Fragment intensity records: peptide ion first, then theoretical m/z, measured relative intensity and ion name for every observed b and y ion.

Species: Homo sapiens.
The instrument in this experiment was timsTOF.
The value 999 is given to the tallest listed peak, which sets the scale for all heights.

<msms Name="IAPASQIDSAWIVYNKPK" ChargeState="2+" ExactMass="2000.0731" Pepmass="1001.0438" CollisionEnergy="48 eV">
<peak_list>
<peak mz="372.261" intensity="886" ion="y3"/>
<peak mz="440.250" intensity="927" ion="b5"/>
<peak mz="486.303" intensity="999" ion="y4"/>
<peak mz="568.309" intensity="762" ion="b6"/>
<peak mz="649.367" intensity="741" ion="y5"/>
<peak mz="681.393" intensity="741" ion="b7"/>
<peak mz="748.435" intensity="288" ion="y6"/>
<peak mz="796.420" intensity="340" ion="b8"/>
<peak mz="861.519" intensity="546" ion="y7"/>
<peak mz="1047.599" intensity="525" ion="y8"/>
<peak mz="1320.695" intensity="505" ion="y11"/>
<peak mz="1352.721" intensity="669" ion="b13"/>
<peak mz="1433.779" intensity="566" ion="y12"/>
</peak_list>
</msms>

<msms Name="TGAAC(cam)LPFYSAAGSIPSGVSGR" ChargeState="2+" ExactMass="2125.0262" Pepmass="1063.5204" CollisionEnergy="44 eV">
<peak_list>
<peak mz="301.151" intensity="788" ion="b4"/>
<peak mz="461.181" intensity="687" ion="b5"/>
<peak mz="562.294" intensity="656" ion="y6"/>
<peak mz="574.265" intensity="734" ion="b6"/>
<peak mz="659.347" intensity="999" ion="y7"/>
<peak mz="772.431" intensity="710" ion="y8"/>
<peak mz="818.387" intensity="546" ion="b8"/>
<peak mz="859.463" intensity="398" ion="y9"/>
<peak mz="916.485" intensity="702" ion="y10"/>
<peak mz="981.450" intensity="437" ion="b9"/>
<peak mz="987.522" intensity="359" ion="y11"/>
<peak mz="1058.559" intensity="281" ion="y12"/>
<peak mz="1068.482" intensity="437" ion="b10"/>
<peak mz="1139.519" intensity="554" ion="b11"/>
<peak mz="1145.591" intensity="453" ion="y13"/>
<peak mz="1210.556" intensity="343" ion="b12"/>
<peak mz="1308.654" intensity="304" ion="y14"/>
<peak mz="1467.694" intensity="367" ion="b15"/>
<peak mz="1552.775" intensity="687" ion="y16"/>
</peak_list>
</msms>

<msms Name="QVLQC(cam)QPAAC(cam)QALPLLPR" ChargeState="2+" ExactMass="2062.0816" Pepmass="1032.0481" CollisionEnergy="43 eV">
<peak_list>
<peak mz="272.172" intensity="777" ion="y2"/>
<peak mz="385.256" intensity="435" ion="y3"/>
<peak mz="469.277" intensity="592" ion="b4"/>
<peak mz="595.393" intensity="916" ion="y5"/>
<peak mz="629.308" intensity="555" ion="b5"/>
<peak mz="708.477" intensity="999" ion="y6"/>
<peak mz="757.366" intensity="333" ion="b6"/>
<peak mz="779.514" intensity="925" ion="y7"/>
<peak mz="907.572" intensity="435" ion="y8"/>
<peak mz="925.456" intensity="592" ion="b8"/>
<peak mz="1067.603" intensity="518" ion="y9"/>
<peak mz="1209.677" intensity="389" ion="y11"/>
<peak mz="1284.582" intensity="250" ion="b11"/>
<peak mz="1306.730" intensity="435" ion="y12"/>
<peak mz="1468.703" intensity="426" ion="b13"/>
</peak_list>
</msms>

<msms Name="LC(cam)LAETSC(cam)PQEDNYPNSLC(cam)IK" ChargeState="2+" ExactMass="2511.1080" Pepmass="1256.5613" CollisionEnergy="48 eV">
<peak_list>
<peak mz="620.344" intensity="688" ion="y5"/>
<peak mz="688.333" intensity="866" ion="b6"/>
<peak mz="775.365" intensity="999" ion="b7"/>
<peak mz="831.439" intensity="666" ion="y7"/>
<peak mz="935.396" intensity="588" ion="b8"/>
<peak mz="1108.546" intensity="755" ion="y9"/>
<peak mz="1223.573" intensity="400" ion="y10"/>
<peak mz="1289.550" intensity="555" ion="b11"/>
<peak mz="1681.683" intensity="644" ion="b14"/>
</peak_list>
</msms>

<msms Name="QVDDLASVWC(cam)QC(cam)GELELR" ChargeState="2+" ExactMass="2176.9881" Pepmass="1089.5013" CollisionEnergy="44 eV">
<peak_list>
<peak mz="417.246" intensity="257" ion="y3"/>
<peak mz="642.309" intensity="222" ion="b6"/>
<peak mz="716.394" intensity="264" ion="y6"/>
<peak mz="729.341" intensity="534" ion="b7"/>
<peak mz="828.410" intensity="298" ion="b8"/>
<peak mz="876.424" intensity="201" ion="y7"/>
<peak mz="1004.483" intensity="250" ion="y8"/>
<peak mz="1014.489" intensity="402" ion="b9"/>
<peak mz="1164.514" intensity="555" ion="y9"/>
<peak mz="1350.593" intensity="999" ion="y10"/>
<peak mz="1449.661" intensity="430" ion="y11"/>
</peak_list>
</msms>

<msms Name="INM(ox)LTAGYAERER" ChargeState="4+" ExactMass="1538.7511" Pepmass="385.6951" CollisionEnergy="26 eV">
<peak_list>
<peak mz="330.675" intensity="814" ion="y5^2"/>
<peak mz="476.236" intensity="305" ion="y8^2"/>
<peak mz="589.301" intensity="443" ion="b5"/>
<peak mz="589.305" intensity="470" ion="y4"/>
<peak mz="660.339" intensity="510" ion="b6"/>
<peak mz="660.342" intensity="999" ion="y5"/>
<peak mz="951.460" intensity="291" ion="b9"/>
</peak_list>
</msms>

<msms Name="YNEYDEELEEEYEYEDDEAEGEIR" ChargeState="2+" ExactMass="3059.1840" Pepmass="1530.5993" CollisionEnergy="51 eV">
<peak_list>
<peak mz="474.267" intensity="663" ion="y4"/>
<peak mz="943.332" intensity="480" ion="b7"/>
<peak mz="1033.443" intensity="999" ion="y9"/>
<peak mz="1056.416" intensity="519" ion="b8"/>
<peak mz="1162.486" intensity="596" ion="y10"/>
<peak mz="1314.501" intensity="577" ion="b10"/>
<peak mz="1325.549" intensity="836" ion="y11"/>
<peak mz="1617.655" intensity="538" ion="y13"/>
</peak_list>
</msms>

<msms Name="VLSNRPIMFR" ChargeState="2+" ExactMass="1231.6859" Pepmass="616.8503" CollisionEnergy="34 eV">
<peak_list>
<peak mz="213.160" intensity="355" ion="b2"/>
<peak mz="300.192" intensity="254" ion="b3"/>
<peak mz="322.187" intensity="380" ion="y2"/>
<peak mz="414.235" intensity="244" ion="b4"/>
<peak mz="453.228" intensity="160" ion="y3"/>
<peak mz="566.312" intensity="122" ion="y4"/>
<peak mz="570.336" intensity="188" ion="b5"/>
<peak mz="663.365" intensity="999" ion="y5"/>
<peak mz="667.389" intensity="414" ion="b6"/>
<peak mz="780.473" intensity="136" ion="b7"/>
<peak mz="819.466" intensity="185" ion="y6"/>
<peak mz="911.513" intensity="338" ion="b8"/>
<peak mz="933.509" intensity="174" ion="y7"/>
<peak mz="1020.541" intensity="223" ion="y8"/>
<peak mz="1058.582" intensity="115" ion="b9"/>
</peak_list>
</msms>

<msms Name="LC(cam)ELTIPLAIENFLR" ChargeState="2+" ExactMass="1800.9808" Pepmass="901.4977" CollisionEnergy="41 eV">
<peak_list>
<peak mz="274.122" intensity="342" ion="b2"/>
<peak mz="403.165" intensity="428" ion="b3"/>
<peak mz="435.271" intensity="143" ion="y3"/>
<peak mz="516.249" intensity="903" ion="b4"/>
<peak mz="549.314" intensity="216" ion="y4"/>
<peak mz="617.296" intensity="564" ion="b5"/>
<peak mz="678.357" intensity="299" ion="y5"/>
<peak mz="730.380" intensity="620" ion="b6"/>
<peak mz="791.441" intensity="495" ion="y6"/>
<peak mz="827.433" intensity="136" ion="b7"/>
<peak mz="862.478" intensity="239" ion="y7"/>
<peak mz="975.562" intensity="106" ion="y8"/>
<peak mz="1072.615" intensity="999" ion="y9"/>
<peak mz="1124.638" intensity="282" ion="b10"/>
<peak mz="1185.699" intensity="179" ion="y10"/>
<peak mz="1286.747" intensity="219" ion="y11"/>
<peak mz="1399.831" intensity="186" ion="y12"/>
<peak mz="1528.873" intensity="93" ion="y13"/>
</peak_list>
</msms>